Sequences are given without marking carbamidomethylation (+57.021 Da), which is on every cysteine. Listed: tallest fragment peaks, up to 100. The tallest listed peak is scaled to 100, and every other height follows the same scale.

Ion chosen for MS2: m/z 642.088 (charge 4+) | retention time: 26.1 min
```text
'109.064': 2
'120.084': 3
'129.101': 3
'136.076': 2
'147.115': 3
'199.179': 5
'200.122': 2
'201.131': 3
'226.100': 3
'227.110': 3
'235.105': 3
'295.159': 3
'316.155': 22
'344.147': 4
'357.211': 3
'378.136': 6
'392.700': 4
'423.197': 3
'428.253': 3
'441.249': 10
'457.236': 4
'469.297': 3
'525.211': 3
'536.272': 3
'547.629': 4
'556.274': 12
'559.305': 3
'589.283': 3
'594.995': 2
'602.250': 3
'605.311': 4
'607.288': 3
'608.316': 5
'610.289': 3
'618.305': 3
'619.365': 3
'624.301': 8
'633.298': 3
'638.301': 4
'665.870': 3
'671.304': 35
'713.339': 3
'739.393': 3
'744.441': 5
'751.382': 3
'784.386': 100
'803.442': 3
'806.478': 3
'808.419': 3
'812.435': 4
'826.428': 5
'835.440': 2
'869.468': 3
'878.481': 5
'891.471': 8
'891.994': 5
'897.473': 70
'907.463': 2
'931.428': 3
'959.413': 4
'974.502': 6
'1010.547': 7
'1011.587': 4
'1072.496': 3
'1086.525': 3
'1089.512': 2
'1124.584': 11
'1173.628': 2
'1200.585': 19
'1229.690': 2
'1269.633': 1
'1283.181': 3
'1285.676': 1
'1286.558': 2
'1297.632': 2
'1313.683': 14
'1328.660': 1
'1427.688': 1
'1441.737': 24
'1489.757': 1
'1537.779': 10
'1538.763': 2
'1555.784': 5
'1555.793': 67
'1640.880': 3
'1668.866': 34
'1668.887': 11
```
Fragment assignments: 147.115 [y1+]; 441.249 [y3+]; 556.274 [y4+]; 671.304 [y5+]; 784.386 [y6+]; 392.700 [y6++]; 897.473 [y7+]; 1010.547 [y8+]; 1124.584 [y9+]; 357.211 [b3+]; 428.253 [b4+]; 974.502 [b8+]; 1200.585 [b10+]; 1313.683 [b11+]; 1441.737 [b12+]; 1555.784 [b13+]; 1668.866 [b14+]; 891.471 [b15++]; 129.101 [y1-H2O+]; 739.393 [y12-NH3++]; 1537.779 [b13-H2O+]; 1538.763 [b13-NH3+]; 826.428 [b14-NH3++]; 1640.880 [a14+]
Sequence: IKDAFERNPELQNLLLDDFFK
Match probability: 99%
Modifications: none
Chemical formula: C118H181N29O35
Intensity explained: 59%
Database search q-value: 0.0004

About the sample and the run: enzyme=trypsin. Instrument | TripleTOF 5600.